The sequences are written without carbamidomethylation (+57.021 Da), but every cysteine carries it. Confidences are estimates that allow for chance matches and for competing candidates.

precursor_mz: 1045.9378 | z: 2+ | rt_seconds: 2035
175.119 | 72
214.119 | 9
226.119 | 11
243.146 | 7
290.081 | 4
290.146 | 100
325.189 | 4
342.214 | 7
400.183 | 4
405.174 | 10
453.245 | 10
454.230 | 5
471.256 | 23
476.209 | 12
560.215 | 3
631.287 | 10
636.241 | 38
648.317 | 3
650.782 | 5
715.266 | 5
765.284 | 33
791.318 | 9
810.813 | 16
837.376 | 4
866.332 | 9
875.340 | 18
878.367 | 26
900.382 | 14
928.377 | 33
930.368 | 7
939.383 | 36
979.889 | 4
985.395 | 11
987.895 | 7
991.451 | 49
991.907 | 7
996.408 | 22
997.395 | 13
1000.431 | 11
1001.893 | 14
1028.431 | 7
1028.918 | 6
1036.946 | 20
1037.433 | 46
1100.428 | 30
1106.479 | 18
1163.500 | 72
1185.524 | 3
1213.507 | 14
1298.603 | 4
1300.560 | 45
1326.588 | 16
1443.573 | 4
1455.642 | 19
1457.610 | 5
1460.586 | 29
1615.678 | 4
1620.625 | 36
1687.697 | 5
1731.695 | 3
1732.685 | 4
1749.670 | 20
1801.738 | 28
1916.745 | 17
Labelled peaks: 175.119: y1 +R, 290.146: y2 +D, 405.174: y3 +D, 476.209: y4 +A, 636.241: y5 +C, 765.284: y6 +E, 878.367: y7 +L, 991.451: y8 +L, 1106.479: y9 +D, 1163.500: y10 +G, 1300.560: y11 +H, 650.782: y11^2, 1460.586: y12 +C, 1620.625: y13 +C, 810.813: y13^2, 1749.670: y14 +E, 875.340: y14^2, 939.383: y15^2 +K, 996.408: y16^2 +N, 214.119: b2 +VN, 342.214: b3 +K, 471.256: b4 +E, 631.287: b5 +C, 791.318: b6 +C, 928.377: b7 +H, 985.395: b8 +G, 1100.428: b9 +D, 1213.507: b10 +L, 1326.588: b11 +L, 1455.642: b12 +E, 1615.678: b13 +C, 1801.738: b15 +AD, 1916.745: b16 +D, 1443.573: y12-17, 866.332: y14-18^2, 930.368: y15-18^2, 987.895: y16-17^2, 325.189: b3-17, 453.245: b4-18, 454.230: b4-17, 900.382: a7, 1298.603: a11, 1036.946: precursor-18^2, 1037.433: precursor-17^2, 243.146: int NK, 290.081: int EC
Candidate sequences: {"VNKECCHGDLLECADDR": "secure, 99%"}
Monoisotopic mass: 2089.8616 Da; Explained intensity: 90%; Bonds covered: 16 of 16; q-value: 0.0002; Source protein: Albumin (Alb, P07724); Residues: 265-281; Organism: Mus musculus; Residues whose order the peaks leave open: none

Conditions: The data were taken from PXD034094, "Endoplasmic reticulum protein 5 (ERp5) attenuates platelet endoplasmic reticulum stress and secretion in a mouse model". Sample: Mus musculus. The study asks how loss of the intracellular protein disulphide isomerase ERp5 (Pdia6) affects platelet ER stress and secretion, using mice with a platelet-specific ERp5 knockout (Pf4Cre+/ERp5fl/fl) and wild-type controls. Platelet lysates and thrombin-activated releasates were profiled by label-free proteomics. Sample details: genotype: wild type; material: platelet releasate; treatment: thrombin 0.5 U/ml; time: 5 min; sex: male. Proteins were proteolysed with trypsin. Instrument and fragmentation method: Q Exactive HF, HCD.